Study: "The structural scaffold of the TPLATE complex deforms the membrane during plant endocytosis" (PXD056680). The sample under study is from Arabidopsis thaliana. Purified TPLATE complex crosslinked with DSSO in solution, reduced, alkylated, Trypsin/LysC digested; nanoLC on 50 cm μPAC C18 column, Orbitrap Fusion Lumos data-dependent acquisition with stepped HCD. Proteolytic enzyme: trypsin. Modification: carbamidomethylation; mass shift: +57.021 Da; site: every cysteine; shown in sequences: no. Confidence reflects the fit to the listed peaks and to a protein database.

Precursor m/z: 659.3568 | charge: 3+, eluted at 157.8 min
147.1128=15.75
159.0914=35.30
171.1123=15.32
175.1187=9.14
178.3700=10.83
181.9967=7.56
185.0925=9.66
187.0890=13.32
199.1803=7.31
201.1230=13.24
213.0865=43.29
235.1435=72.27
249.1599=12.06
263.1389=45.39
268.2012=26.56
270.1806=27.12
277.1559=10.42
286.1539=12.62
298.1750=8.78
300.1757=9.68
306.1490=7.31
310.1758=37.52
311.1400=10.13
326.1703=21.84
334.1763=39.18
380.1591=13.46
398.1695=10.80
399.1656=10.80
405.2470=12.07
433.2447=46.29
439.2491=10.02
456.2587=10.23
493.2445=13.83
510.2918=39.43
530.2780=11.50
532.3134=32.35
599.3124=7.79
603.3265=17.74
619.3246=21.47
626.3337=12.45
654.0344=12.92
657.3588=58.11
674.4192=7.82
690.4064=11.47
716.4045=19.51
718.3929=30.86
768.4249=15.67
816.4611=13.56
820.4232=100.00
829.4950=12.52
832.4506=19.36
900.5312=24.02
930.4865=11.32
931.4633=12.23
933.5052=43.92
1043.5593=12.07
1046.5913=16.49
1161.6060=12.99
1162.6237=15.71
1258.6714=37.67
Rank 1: YVAVVWPDILYFSIYK
Certainty: very high
Mods: none; Monoisotopic mass: 1975.0495 Da; Bond coverage: 12 of 15; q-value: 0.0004; Observed mass: 1975.049 Da
Ions assigned:
147.1128=15.75 <y1>
159.0914=35.30 <imm W>
171.1123=15.32 <int(VA)>
175.1187=9.14 <?>
178.3700=10.83 <?>
181.9967=7.56 <?>
185.0925=9.66 <int(PD-CO)>
187.0890=13.32 <?>
199.1803=7.31 <?>
201.1230=13.24 <int(SI)>
213.0865=43.29 <int(PD)>
235.1435=72.27 <a2>
249.1599=12.06 <int(LY-CO)>
263.1389=45.39 <b2>
268.2012=26.56 <?>
270.1806=27.12 <int(VAV)>
277.1559=10.42 <int(LY)>
286.1539=12.62 <int(VW)>
298.1750=8.78 <?>
300.1757=9.68 <?>
306.1490=7.31 <?>
310.1758=37.52 <y2>
311.1400=10.13 <int(YF)>
326.1703=21.84 <int(PDI)>
334.1763=39.18 <b3>
380.1591=13.46 <int(YFS-H2O)>
398.1695=10.80 <int(YFS)>
399.1656=10.80 <int(WPD)>
405.2470=12.07 <y3-H2O>
433.2447=46.29 <b4>
439.2491=10.02 <?>
456.2587=10.23 <int(AVVW)>
493.2445=13.83 <?>
510.2918=39.43 <y4>
530.2780=11.50 <?>
532.3134=32.35 <b5>
599.3124=7.79 <?>
603.3265=17.74 <?>
619.3246=21.47 <?>
626.3337=12.45 <?>
654.0344=12.92 <?>
657.3588=58.11 <y5>
674.4192=7.82 <?>
690.4064=11.47 <?>
716.4045=19.51 <?>
718.3929=30.86 <b6>
768.4249=15.67 <?>
816.4611=13.56 <?>
820.4232=100.00 <y6>
829.4950=12.52 <?>
832.4506=19.36 <?>
900.5312=24.02 <?>
930.4865=11.32 <?>
931.4633=12.23 <?>
933.5052=43.92 <y7>
1043.5593=12.07 <b9>
1046.5913=16.49 <y8>
1161.6060=12.99 <?>
1162.6237=15.71 <?>
1258.6714=37.67 <y10>